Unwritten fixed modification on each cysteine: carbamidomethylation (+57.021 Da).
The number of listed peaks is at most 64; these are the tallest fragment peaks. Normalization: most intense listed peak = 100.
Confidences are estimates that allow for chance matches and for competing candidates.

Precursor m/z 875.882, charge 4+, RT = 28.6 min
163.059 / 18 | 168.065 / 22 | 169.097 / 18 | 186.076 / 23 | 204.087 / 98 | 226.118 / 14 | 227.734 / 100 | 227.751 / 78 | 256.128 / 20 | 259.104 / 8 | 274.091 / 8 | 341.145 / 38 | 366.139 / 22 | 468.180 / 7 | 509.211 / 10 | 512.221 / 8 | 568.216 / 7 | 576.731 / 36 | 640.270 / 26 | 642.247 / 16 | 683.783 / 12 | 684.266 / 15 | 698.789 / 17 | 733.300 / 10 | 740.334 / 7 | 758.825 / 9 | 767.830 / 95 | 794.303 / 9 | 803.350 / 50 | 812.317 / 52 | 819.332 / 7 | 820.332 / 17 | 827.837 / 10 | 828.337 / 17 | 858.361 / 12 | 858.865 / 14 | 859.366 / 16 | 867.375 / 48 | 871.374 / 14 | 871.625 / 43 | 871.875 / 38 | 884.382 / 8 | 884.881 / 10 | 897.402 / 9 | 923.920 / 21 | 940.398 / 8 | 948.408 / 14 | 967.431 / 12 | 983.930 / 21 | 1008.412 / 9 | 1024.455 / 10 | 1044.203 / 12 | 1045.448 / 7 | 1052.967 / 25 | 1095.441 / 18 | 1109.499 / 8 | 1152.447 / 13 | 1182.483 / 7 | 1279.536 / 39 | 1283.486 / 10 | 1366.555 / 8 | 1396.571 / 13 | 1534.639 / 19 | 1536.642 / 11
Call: AN[+0.9840]GHSTDQPQDMLGNSLQAPASPSSSTSSHCSSR
Confidence: high
Mods: deamidation on N2 | Formula: C137H218N46O58S2 | Monoisotopic mass: 3499.4965 Da | Matched intensity: 70% | Cleavages seen: 20 of 33 | Measured neutral mass: 3499.499 Da | Order taken from the database: A1-S5, T6-D7, P9-D11, P20-A21, S26-T27, S29-H30, C31-R34
Explained peaks: int. AP 169.097, int. QP 226.118, int. PAS 256.128, int. GNS 259.104, int. DQP 341.145, b5 468.180, y4 509.211, y15^3+ 512.221, b11-NH3^2+ 568.216, b11^2+ 576.731, y12^2+ 640.270, b12^2+ 642.247, y13^2+ 683.783, b7 684.266, b13^2+ 698.789, y6 733.300, y15-H2O^2+ 758.825, y15^2+ 767.830, b8-H2O 794.303, y16^2+ 803.350, b8 812.317, b16-NH3^2+ 819.332, y7 820.332, b16^2+ 827.837, b16^2+ iso1 828.337, y17-H2O^2+ 858.361, y17-NH3^2+ 858.865, y17-NH3^2+ iso1 859.366, y17^2+ 867.375, precursor-H2O^4+ 871.374, precursor-NH3^4+ 871.625, precursor-NH3^4+ iso1 871.875, b17^2+ 884.382, b17^2+ iso1 884.881, y18^2+ 923.920, b18^2+ 948.408, y19^2+ 967.431, b19^2+ 983.930, y9 1008.412, y20^2+ 1024.455, y21^2+ 1052.967, y10 1095.441, y22^2+ 1109.499, b11 1152.447, y11 1182.483, y12 1279.536, b12 1283.486, y13 1366.555, b13 1396.571, y15 1534.639

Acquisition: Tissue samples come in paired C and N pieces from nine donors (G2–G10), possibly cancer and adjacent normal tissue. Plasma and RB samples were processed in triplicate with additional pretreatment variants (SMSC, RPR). Digested with trypsin. The technique used to fragment the peptides was HCD.